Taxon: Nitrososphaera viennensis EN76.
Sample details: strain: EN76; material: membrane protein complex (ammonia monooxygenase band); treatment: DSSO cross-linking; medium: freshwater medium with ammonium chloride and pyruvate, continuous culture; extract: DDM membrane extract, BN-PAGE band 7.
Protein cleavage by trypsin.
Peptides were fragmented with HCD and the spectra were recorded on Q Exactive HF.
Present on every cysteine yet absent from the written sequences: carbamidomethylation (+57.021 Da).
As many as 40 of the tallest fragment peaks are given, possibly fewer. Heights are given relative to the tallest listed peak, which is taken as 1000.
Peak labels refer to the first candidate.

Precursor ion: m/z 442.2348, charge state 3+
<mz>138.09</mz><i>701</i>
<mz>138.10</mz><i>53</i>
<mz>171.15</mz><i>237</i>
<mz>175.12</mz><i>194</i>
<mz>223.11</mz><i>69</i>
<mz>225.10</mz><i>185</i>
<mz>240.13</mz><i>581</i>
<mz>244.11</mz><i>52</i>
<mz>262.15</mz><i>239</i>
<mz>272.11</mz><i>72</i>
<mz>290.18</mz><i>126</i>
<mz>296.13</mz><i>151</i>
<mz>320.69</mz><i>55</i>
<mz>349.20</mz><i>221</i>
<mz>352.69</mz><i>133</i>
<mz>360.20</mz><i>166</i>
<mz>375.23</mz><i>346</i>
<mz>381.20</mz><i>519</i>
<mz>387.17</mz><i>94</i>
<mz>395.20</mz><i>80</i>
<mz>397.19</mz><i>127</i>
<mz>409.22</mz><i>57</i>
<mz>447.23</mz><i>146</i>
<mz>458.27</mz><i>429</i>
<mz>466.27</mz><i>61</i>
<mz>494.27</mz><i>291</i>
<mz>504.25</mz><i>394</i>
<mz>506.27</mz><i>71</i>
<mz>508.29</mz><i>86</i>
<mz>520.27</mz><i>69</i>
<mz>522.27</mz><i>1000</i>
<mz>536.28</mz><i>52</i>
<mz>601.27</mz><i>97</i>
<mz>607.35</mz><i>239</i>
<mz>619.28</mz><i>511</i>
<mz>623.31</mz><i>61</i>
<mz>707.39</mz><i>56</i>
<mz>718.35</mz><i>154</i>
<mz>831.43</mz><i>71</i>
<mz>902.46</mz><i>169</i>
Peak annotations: y1 +R = 175.12, y3 +GQ = 360.20, y4 +S = 447.23, y5 +G = 504.25, y6 +D = 619.28, y7 +V = 718.35, y8 +I = 831.43, y9 +A = 902.46, y10++ +H = 520.27, b5 = 494.27, b6 +I = 607.35, y6-H2O = 601.27, a2 = 171.15, a5 = 466.27, int(SHA) = 296.13, int(VSHA) = 395.20, int(SHAI) = 409.22
Best candidate: VVSHAIVDGSGQR, 0.99
Molecular formula: C55H93N19O19; Calculated monoisotopic mass: 1323.6895 Da; Matched intensity: 37%; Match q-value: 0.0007; Species: Nitrososphaera viennensis; Measured neutral mass: 1323.683 Da; Order taken from the database: V1-S3, G11-Q12